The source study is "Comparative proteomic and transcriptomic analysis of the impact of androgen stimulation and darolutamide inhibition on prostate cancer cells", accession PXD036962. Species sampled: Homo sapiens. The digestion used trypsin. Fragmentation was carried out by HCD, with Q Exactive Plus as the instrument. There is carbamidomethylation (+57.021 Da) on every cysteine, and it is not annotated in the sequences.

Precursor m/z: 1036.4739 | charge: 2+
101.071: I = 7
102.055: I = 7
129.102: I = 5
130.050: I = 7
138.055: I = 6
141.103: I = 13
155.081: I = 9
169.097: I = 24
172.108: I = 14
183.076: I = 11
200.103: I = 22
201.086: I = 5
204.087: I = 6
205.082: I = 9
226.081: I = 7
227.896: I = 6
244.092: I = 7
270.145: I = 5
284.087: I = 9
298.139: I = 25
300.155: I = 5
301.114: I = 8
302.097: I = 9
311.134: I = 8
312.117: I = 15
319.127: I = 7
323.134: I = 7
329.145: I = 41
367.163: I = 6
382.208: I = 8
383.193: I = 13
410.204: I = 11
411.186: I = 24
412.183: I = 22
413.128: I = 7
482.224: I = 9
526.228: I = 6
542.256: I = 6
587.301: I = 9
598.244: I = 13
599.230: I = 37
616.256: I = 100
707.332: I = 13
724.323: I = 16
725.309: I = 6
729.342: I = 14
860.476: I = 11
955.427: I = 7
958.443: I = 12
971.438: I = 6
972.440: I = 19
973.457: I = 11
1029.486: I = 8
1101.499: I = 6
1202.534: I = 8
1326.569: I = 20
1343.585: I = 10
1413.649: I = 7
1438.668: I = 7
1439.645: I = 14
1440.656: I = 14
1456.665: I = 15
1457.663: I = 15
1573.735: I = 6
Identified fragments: y2 +GE 205.08, y3 +N 319.13, y6 +PAE 616.26, y7 +L 729.34, y10 +KED 1101.50, y11 +T 1202.53, y18²⁺ 972.44, b2 +QA 200.10, b3 +E 329.15, b9 971.44, b12 +KED 1343.59, b13 +L 1456.67, y1-H2O 130.05, y3-H2O 301.11, y3-NH3 302.10, y6-H2O 598.24, y6-NH3 599.23, y10-H2O²⁺ 542.26, b2-NH3 183.08, b3-H2O 311.13, b3-NH3 312.12, b4-H2O 410.20, b4-NH3 411.19, b5-NH3 482.22, b7-NH3 724.32, b12-NH3 1326.57, b13-H2O 1438.67, b13-NH3 1439.65, a1 101.07, a2 172.11, PA-CO internal 141.10, PA internal 169.10, AE internal 201.09, EN-H2O internal 226.08, EN internal 244.09, PAE internal 298.14, AEV internal 300.16, PAEN internal 412.18, Imm-E 102.06, b13-NH3 13C 1440.66, b13 13C 1457.66
Shortlist: {"QAEVANQETKEDLPAENGE": "98%"}
Elemental formula: C84H134N24O37
Explained intensity: 78%
Cleavages seen: 9 of 18
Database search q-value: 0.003
Taxon: Homo sapiens
Observed mass: 2070.933 Da
Peptide ends: one end was not made by the enzyme